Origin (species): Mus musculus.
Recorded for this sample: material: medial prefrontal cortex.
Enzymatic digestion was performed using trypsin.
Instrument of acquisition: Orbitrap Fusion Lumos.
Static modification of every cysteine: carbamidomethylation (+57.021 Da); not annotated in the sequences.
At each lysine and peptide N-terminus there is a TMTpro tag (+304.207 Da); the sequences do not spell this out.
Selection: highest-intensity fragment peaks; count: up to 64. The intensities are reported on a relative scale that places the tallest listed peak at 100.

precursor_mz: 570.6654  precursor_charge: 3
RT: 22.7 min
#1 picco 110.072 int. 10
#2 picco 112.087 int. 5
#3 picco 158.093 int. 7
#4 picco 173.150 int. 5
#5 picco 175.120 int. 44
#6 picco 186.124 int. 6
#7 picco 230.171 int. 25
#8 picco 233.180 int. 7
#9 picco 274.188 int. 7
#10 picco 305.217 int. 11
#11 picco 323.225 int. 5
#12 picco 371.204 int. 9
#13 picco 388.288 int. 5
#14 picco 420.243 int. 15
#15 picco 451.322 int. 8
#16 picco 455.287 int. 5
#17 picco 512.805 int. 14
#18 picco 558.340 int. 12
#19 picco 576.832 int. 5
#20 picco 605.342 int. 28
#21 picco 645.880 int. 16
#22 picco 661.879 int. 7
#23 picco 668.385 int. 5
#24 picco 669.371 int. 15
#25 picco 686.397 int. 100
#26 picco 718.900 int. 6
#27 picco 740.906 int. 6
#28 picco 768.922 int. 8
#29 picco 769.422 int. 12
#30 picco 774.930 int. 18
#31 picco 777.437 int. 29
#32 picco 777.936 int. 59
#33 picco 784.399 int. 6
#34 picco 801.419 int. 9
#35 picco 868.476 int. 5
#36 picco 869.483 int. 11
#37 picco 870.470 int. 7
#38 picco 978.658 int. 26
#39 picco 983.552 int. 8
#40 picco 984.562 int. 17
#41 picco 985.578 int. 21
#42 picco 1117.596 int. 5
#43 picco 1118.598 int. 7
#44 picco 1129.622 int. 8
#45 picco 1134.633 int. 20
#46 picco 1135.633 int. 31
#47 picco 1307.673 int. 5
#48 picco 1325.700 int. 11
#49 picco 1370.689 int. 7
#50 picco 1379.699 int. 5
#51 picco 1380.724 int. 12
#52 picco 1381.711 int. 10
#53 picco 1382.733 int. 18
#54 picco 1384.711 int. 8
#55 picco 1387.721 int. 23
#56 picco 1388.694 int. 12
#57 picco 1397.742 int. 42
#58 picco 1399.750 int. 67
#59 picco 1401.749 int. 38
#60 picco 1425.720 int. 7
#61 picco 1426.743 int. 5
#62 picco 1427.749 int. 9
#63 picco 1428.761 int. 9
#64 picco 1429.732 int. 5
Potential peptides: {"DGKDQGINVR": 0.99}
Precursor mass error: +1.5 ppm
Observed mass: 1708.974 Da
Order taken from the database: G2-K3
Fragment matches: 175.120 [y1] | 274.188 [y2] | 558.340 [y5] | 686.397 [y6] | 801.419 [y7] | 645.880 [y9²⁺] | 420.243 [b1] | 455.287 [b3²⁺] | 512.805 [b4²⁺] | 576.832 [b5²⁺] | 605.342 [b6²⁺] | 661.879 [b7²⁺] | 718.900 [b8²⁺] | 158.093 [y1-NH3] | 371.204 [y3-NH3] | 669.371 [y6-NH3] | 784.399 [y7-NH3] | 1134.633 [b5-H2O] | 1135.633 [b5-NH3] | 112.087 [immonium R-NH3] | 305.217 [intact tag]